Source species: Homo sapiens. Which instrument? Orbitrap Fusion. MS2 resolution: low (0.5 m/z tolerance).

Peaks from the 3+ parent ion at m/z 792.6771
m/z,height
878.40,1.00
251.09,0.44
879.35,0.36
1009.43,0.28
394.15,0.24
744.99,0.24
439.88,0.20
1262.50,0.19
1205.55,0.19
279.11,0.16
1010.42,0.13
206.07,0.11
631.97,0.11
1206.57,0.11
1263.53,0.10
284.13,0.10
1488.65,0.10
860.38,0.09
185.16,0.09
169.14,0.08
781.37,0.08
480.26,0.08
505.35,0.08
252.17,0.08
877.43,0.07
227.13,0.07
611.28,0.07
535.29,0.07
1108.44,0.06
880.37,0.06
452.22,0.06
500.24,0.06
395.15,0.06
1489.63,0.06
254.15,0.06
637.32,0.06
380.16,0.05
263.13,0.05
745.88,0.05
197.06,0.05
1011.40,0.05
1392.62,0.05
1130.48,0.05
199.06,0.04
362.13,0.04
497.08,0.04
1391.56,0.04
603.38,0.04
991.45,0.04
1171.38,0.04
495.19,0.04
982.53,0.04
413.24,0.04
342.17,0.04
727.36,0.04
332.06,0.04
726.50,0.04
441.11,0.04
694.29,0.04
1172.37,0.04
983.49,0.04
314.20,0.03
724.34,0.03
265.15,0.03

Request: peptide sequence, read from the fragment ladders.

The precursor appears at m/z 792.6771 with charge 3+; its neutral mass is 2375.009 Da.

y series, C-terminal residue first, counted from water plus a proton (19.018):
y ion 185.16: +166.14 = an unassigned stretch
y ion 314.20: +129.04 = E
y ion 413.24: +99.04 = V
y ion 500.24: +87.00 = S
y ion 637.32: +137.08 = H
y ion 724.34: +87.02 = S
y ion 781.37: +57.03 = G
y ion 878.40: +97.03 = P
y ion 1009.43: +131.03 = M
y ion 1108.44: +99.01 = V
y ion 1205.55: +97.11 = P
y ion 1262.50: +56.95 = G
y ion 1391.56: +129.06 = E
y ion 1488.65: +97.09 = P
MH+ exceeds the last y ion by 887.37, corresponding to an unassigned stretch

From the N-terminus, the b series, with one proton (1.007) as its origin:
b2 279.11: +278.10 = a gap that could be D + Y, or F + M, or M + M(+15.99)
b3 394.15: +115.04 = D
b ion 1171.38: +777.23 = an unassigned stretch

Joining the ladders at b 394.15 and y 1488.65: 494.22 = an unassigned stretch

Sequence with mass gaps: [278.10 Da]D[494.22 Da]PEGPVMPGSHSVE[166.14 Da].

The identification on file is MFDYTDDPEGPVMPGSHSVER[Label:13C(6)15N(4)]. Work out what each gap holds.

278.10 Da is MF, whose residues add up to 278.109.
494.22 Da is YTDD, whose residues add up to 494.165.
166.14 Da is R[Label:13C(6)15N(4)], whose residues add up to 166.109.
Whole peptide: calculated 2375.007 Da, measured 2375.009.

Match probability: 99%
Peak identities: y1 (185.16) | y2 (314.20) | y3 (413.24) | y4 (500.24) | y5 (637.32) | y6 (724.34) | y7 (781.37) | y8 (878.40) | y8^2 (439.88) | y9 (1009.43) | y9^2 (505.35) | y10 (1108.44) | y11 (1205.55) | y11^2 (603.38) | y12 (1262.50) | y12^2 (631.97) | y13 (1391.56) | y14 (1488.65) | y14^2 (744.99) | b2 (279.11) | b3 (394.15) | b10 (1171.38) | b18^2 (982.53) | y9-H2O (991.45) | a2 (251.09) | y8-H2O or y16^2 (860.38) | y8+i (879.35) | y9+i (1010.42) | b10+i (1172.37) | y11+i (1206.57) | y12+i (1263.53) | y14+i (1489.63)